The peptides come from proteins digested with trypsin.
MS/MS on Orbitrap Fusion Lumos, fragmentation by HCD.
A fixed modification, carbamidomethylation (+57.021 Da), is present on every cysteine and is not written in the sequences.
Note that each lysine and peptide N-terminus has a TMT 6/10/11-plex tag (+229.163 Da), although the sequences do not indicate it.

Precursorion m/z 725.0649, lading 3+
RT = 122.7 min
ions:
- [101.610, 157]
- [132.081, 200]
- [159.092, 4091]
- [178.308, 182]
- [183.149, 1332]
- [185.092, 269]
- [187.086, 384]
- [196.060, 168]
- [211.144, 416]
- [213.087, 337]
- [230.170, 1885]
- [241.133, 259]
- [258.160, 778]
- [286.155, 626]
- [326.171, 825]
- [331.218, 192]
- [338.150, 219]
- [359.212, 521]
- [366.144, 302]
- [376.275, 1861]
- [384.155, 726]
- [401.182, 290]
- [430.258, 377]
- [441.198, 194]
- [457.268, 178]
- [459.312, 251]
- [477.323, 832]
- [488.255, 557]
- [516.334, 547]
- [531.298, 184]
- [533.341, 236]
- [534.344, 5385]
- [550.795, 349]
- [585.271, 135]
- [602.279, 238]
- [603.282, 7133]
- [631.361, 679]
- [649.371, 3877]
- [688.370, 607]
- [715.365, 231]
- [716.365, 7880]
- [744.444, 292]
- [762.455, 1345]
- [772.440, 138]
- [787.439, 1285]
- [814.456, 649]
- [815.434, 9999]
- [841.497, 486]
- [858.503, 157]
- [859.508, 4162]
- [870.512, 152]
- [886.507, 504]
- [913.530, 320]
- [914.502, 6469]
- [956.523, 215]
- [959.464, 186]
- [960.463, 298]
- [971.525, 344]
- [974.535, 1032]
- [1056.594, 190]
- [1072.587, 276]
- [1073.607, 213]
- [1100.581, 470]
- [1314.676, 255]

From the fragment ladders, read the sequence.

Precursor m/z 725.0649 at 3+ works out to 2172.173 Da neutral mass.

y series, C-terminal residue first, counted from water plus a proton (19.018):
y1 376.275: +357.257 = K(+229.16)
y2 477.323: +101.048 = T
y3 534.344: +57.021 = G
y4 649.371: +115.027 = D
y5 762.455: +113.084 = L/I
y6 859.508: +97.053 = P
y7 974.535: +115.027 = D
y8 1073.607: +99.072 = V
Gap between the last y ion and the whole peptide (MH+): 1099.57 = a gap (residues unknown)

b ladder (N-terminus first), start = proton (1.007):
b1 359.212: +358.205 = E with the terminal +229.16
b2 488.255: +129.043 = E
b3 603.282: +115.027 = D
b4 716.365: +113.083 = L/I
b5 815.434: +99.069 = V
b6 914.502: +99.068 = V
b7 1100.581: +186.079 = W
b9 1314.676: +214.095 = a gap consistent with D + V

The matching sequence is EEDLVVWVDPLDGTK, which has a calculated mass of 2172.172 Da. The steps do not tell L from I, so the letters chosen there are not shown by the ladders.

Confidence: confident
What each peak is: 376.275: y1 | 477.323: y2 | 534.344: y3 | 649.371: y4 | 762.455: y5 | 859.508: y6 | 430.258: y6++ | 974.535: y7 | 1073.607: y8 | 359.212: b1 | 488.255: b2 | 603.282: b3 | 716.365: b4 | 815.434: b5 | 914.502: b6 | 1100.581: b7 | 1314.676: b9 | 459.312: y2-H2O | 516.334: y3-H2O | 631.361: y4-H2O | 744.444: y5-H2O | 841.497: y6-H2O | 956.523: y7-H2O | 585.271: b3-H2O | 331.218: a1 | 688.370: a4 | 787.439: a5 | 886.507: a6 | 1072.587: a7 | 183.149: int(PL-CO) | 185.092: int(DP-CO) | 211.144: int(PL) | 213.087: int(DP) | 258.160: int(VW-CO) | 286.155: int(VW) | 326.171: int(DPL) | 401.182: int(WVD) | 441.198: int(DPLD) | 159.092: imm W | 230.170: tag ion